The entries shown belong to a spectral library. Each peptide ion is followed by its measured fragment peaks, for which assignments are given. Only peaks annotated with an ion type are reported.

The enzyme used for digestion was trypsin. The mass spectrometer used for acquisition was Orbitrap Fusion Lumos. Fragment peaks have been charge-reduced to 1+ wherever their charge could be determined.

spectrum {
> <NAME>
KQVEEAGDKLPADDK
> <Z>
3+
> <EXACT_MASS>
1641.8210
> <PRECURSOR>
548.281
129.10 [157] "y1-H2O+"
130.09 [11] "y1-NH3+"
147.11 [48] "y1+"
229.12 [10] "int. VE"
240.13 [19] "b2-NH3+"
262.14 [133] "y2+"
284.12 [19] "int. PAD"
399.15 [27] "int. PADD"
485.27 [16] "b4+"
515.26 [64] "y10++"
545.26 [276] "y5+"
614.31 [27] "b5+"
658.34 [45] "y6+"
685.35 [10] "b6+"
857.40 [66] "b8+"
985.49 [29] "b9+"
1080.56 [39] "b10-H2O+"
1098.58 [116] "b10+"
1381.69 [102] "b13+"
1386.67 [102] "y13+"
1496.71 [167] "b14+"
1514.73 [133] "y14+"
1642.83 [999] "p+"
}
P(correct): 0.99